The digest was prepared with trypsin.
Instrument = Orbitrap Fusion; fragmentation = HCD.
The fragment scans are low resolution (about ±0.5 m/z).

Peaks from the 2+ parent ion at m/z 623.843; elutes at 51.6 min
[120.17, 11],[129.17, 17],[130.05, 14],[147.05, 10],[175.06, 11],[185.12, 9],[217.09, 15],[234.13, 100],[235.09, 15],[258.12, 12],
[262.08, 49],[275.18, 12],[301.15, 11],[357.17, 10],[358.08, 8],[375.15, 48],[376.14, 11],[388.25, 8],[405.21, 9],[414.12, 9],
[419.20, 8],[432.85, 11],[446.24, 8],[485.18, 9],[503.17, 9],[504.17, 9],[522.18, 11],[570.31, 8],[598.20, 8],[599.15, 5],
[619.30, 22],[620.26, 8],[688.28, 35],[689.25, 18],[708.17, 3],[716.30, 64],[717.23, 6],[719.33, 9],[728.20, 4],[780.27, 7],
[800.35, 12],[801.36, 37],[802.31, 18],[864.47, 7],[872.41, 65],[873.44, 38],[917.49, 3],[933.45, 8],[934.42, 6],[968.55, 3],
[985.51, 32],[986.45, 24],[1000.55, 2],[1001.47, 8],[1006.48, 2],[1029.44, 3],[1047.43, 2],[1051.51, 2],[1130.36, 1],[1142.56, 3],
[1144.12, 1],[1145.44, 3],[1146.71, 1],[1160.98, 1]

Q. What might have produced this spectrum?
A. NFIALGQDIQK - high, 99%

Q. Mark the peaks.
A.
Imm-F	120.17
y1	147.05
a2	234.13
y2-NH3	258.12
b2	262.08
y2	275.18
b3-H2O	357.17
b3	375.15
b3 isotope	376.14
y3	388.25
b4	446.24
y4-H2O	485.18
y4	503.17
b6-H2O	598.20
y6	688.28
y6 isotope	689.25
y7	801.36
y7 isotope	802.31
y8	872.41
y8 isotope	873.44
y9-NH3	968.55
y9	985.51
y9 isotope	986.45

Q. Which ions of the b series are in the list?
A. b2, b3 and b4.